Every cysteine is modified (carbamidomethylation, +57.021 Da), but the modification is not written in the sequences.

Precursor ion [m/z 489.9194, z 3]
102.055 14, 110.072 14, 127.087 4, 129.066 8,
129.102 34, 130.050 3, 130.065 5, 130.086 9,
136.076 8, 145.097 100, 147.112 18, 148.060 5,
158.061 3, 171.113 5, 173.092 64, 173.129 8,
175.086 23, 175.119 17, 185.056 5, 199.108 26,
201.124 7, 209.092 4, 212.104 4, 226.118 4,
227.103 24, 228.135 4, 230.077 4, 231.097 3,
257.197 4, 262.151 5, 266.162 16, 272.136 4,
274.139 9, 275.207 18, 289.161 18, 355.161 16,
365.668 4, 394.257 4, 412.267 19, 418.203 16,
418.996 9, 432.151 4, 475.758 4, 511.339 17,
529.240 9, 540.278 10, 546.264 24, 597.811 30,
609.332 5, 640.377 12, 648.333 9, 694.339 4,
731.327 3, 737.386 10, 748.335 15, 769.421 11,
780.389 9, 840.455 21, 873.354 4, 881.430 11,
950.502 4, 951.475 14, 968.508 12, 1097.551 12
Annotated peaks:
102.055: E immonium
110.072: H immonium
129.102: y1-H2O
130.086: y1-NH3
145.097: a2
147.112: y1
171.113: int(TP-CO)
173.092: b2
199.108: int(TP)
209.092: int(PE-H2O)
227.103: int(PE)
257.197: y2-H2O
266.162: int(HK)
274.139: b3
275.207: y2
355.161: int(PEQ)
394.257: y3-H2O
412.267: y3
475.758: y8-H2O++
511.339: y4
540.278: y9-H2O++
597.811: y10++
640.377: y5
648.333: y11++
769.421: y6
840.455: y7
950.502: y8-H2O
951.475: y8-NH3
968.508: y8
1097.551: y9
Call: TATPEQAQ(+0.98)EVHKK, 0.99
Formula: C62H102N18O23; Precursor error: -0.1 ppm; Bonds covered: 11 of 12; Source protein: Triosephosphate isomerase (tpi1, B0BM40); Protein positions: 175-187; Taxon: Xenopus tropicalis; Residues whose order the peaks leave open: T1-A2

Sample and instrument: The biological material was derived from Xenopus tropicalis. Conditions of this sample: material: whole embryo lysate, soluble fraction; genotype: mink1 crispant; treatment: Cas9 with mink1 sgRNA injection; time: stage 12. Note that the instrument was LTQ Orbitrap Elite.